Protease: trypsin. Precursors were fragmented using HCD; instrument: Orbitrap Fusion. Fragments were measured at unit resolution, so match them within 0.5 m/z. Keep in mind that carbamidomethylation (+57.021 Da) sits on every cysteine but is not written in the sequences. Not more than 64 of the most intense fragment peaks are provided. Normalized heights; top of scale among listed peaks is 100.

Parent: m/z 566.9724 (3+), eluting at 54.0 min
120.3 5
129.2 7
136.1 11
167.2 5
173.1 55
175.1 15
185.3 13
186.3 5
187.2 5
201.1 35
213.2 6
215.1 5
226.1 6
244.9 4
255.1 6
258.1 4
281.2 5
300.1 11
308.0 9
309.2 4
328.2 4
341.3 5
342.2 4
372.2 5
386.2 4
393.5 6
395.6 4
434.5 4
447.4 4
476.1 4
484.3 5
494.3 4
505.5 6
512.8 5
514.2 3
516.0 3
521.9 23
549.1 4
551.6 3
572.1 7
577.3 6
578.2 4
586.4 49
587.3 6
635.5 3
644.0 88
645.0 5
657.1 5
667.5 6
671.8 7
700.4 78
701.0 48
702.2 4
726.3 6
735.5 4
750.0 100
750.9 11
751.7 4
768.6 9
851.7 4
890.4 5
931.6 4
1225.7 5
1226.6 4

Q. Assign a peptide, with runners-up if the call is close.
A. SLVLDEGTVPERLDR - near certain, 99%

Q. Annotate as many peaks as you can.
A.
y1: 175.1
y9++: 521.9
y10++: 586.4
y11++: 644.0
y12++: 700.4
y13++: 750.0
b2: 201.1
b3: 300.1
a2: 173.1

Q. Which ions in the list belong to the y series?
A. y1, y9, y10, y11, y12 and y13.

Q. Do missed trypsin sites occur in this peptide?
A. No cut occurred after R12, so the count is 1.

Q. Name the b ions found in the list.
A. b2 and b3.